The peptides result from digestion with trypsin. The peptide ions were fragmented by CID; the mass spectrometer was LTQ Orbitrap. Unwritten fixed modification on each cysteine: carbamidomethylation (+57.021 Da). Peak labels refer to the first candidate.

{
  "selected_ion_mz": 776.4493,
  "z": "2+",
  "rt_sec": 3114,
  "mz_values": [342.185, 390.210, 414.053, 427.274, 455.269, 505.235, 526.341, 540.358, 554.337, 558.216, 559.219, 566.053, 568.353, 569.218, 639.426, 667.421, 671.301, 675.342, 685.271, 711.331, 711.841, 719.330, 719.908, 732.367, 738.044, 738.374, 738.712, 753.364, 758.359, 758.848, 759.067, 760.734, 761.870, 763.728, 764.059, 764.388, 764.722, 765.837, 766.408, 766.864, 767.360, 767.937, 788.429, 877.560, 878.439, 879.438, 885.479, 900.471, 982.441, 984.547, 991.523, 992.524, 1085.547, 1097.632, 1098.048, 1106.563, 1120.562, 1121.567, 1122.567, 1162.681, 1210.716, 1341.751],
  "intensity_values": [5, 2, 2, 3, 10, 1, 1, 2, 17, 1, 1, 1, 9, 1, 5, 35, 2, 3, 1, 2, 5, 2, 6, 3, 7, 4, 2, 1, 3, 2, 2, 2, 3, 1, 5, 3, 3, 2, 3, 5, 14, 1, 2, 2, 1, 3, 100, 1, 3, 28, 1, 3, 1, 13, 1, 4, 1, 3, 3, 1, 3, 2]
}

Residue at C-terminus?
Residue: arginine (R).

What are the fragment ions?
{"390.21": "y3 +QSR", "505.24": "y4 +D", "675.34": "y6 +GL", "788.43": "y7 +L", "885.48": "y8 +P", "984.55": "y9 +V", "1097.63": "y10 +L", "1210.72": "y11 +L", "1341.75": "y12 +M", "719.91": "y13^2 +P", "342.19": "b3 +IPM", "455.27": "b4 +L", "568.35": "b5 +L", "667.42": "b6 +V", "877.56": "b8 +PL", "1162.68": "b11 +GLD", "427.27": "a4", "540.36": "a5", "639.43": "a6", "767.94": "precursor-NH3^2", "554.34": "int. PMLLV"}

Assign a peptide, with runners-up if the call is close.
IPMLLVPLGLDQSR (99%)

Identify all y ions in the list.
y3, y4, y6, y7, y8, y9, y10, y11, y12 and y13.

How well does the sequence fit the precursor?
By calculation the m/z is 776.4500, which means an error of -0.9 ppm.

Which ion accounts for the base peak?
Assignment for m/z 885.479: y8, i.e. the last 8 residues (PLGLDQSR), charge 1+.

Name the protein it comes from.
UDP-N-acetylglucosamine--N-acetylmuramyl-(pentapeptide) pyrophosphoryl-undecaprenol N-acetylglucosamine transferase (murG, P65481), residues 274 to 287.